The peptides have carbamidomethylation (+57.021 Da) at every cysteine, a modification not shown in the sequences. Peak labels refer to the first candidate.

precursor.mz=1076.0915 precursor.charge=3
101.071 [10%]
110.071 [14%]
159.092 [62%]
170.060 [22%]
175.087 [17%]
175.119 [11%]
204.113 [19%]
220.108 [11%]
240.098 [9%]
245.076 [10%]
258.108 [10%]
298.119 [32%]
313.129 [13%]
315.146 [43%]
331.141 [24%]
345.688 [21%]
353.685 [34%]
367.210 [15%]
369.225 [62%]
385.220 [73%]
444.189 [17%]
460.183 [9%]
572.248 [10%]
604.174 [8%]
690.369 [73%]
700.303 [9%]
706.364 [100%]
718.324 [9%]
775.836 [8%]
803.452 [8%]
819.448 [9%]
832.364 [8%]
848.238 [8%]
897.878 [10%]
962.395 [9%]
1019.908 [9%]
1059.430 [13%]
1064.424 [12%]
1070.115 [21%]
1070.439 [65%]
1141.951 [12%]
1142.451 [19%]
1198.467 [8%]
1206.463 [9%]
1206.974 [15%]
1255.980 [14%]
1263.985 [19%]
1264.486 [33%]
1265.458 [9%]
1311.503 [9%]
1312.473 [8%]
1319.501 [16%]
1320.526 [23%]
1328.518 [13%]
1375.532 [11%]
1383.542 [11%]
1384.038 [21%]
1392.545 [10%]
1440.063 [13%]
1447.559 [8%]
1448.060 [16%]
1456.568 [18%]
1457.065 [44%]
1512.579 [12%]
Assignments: 175.119 = y1 +R, 385.220 = y3 +P[Oxidation]P, 706.364 = y6 +PSH, 353.685 = y6^2+, 819.448 = y7 +I, 718.324 = y12^2+, 775.836 = y13^2+ +D, 897.878 = y15^2+ +DE, 962.395 = y16^2+ +E, 1019.908 = y17^2+ +D, 1141.951 = y19^2+ +DE, 1206.463 = y20^2+ +E, 1263.985 = y21^2+ +D, 1456.568 = y24^2+ +EQQ, 315.146 = b2 +WQ, 444.189 = b3 +E, 572.248 = b4 +Q, 700.303 = b5 +Q, 367.210 = y3-18, 1319.501 = y22-17^2+, 1383.542 = y23-17^2+, 1447.559 = y24-18^2+, 1448.060 = y24-17^2+, 298.119 = b2-17, 240.098 = internal QE-18, 245.076 = internal DE, 258.108 = internal QE, 101.071 = Imm-Q, 110.071 = Imm-H, 159.092 = Imm-W, 1142.451 = y19^2+ isotope, 1206.974 = y20^2+ isotope, 1264.486 = y21^2+ isotope, 1384.038 = y23-17^2+ isotope, 1457.065 = y24^2+ isotope
Top hit: WQEQQDEDEDEDEDDEDEQIPSHP[Oxidation]PR
Confidence in the match: very low
Other candidates: WQEQQDEDEDEDEDDEDEQIPSHPP[Oxidation]R - very low; WQEQQDEDEDEDEDDEDEQIP[Oxidation]SHPPR - very low; WQEQQDEDEDEDEDDEDEQIPSH[Oxidation]PPR - very low
The fragments leave the site open.
Measured neutral mass: 3225.253 Da

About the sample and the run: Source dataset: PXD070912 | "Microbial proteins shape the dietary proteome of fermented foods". Conditions of this sample: material: tempeh; extract: SDS lysate, S-Trap tryptic peptides. Enzymatic digestion was performed using trypsin. Mass spectrometer Orbitrap Exploris 480, fragmentation HCD.